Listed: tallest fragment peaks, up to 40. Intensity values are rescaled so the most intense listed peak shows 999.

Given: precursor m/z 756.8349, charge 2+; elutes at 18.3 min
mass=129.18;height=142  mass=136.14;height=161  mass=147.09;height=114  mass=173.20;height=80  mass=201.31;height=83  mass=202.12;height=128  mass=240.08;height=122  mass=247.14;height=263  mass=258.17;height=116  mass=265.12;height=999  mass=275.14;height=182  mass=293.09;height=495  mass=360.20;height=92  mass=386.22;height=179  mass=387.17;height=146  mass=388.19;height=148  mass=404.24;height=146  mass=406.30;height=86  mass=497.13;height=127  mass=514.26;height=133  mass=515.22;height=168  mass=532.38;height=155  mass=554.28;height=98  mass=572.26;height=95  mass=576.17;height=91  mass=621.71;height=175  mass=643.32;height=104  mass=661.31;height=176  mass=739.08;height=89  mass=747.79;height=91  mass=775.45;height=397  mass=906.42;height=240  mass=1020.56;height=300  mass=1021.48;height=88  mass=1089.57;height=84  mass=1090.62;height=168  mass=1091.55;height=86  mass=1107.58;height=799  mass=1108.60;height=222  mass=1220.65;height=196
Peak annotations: 147.09 y1 +K, 404.24 y3 +QE, 532.38 y4 +Q, 661.31 y5 +E, 775.45 y6 +N, 906.42 y7 +M, 1020.56 y8 +N, 1107.58 y9 +S, 554.28 y9++, 1220.65 y10 +I, 293.09 b2 +EY, 406.30 b3 +I, 129.18 y1-H2O, 386.22 y3-H2O, 514.26 y4-H2O, 643.32 y5-H2O, 1089.57 y9-H2O, 1090.62 y9-NH3, 275.14 b2-H2O, 265.12 a2, 388.19 b3-H2O or y6++, 747.79 precursor-H2O++, 136.14 immonium Y, 1021.48 y8 13C, 1108.60 y9 13C
Potential peptides:
* EYISNMNEQQEK, 0.99
Modifications: none
Formula: C62H97N17O25S
Calculated mass: 1511.6562 Da
Matched intensity: 76%
Backbone bonds with an ion: 9 of 11
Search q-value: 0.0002
Precursor neutral mass: 1511.655 Da
Order not fixed by the main ion series: E1-Y2, Q10-E11

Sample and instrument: Sample species: Buchnera aphidicola str. APS (Acyrthosiphon pisum). The sample: strain: APS (symbiont of Acyrthosiphon pisum); material: Buchnera cells isolated from pea aphids; host: Acyrthosiphon pisum line LSR1, 4th instar. Digestion protease: trypsin. Instrument of acquisition: Orbitrap Fusion. The fragment scans are low resolution (about ±0.5 m/z).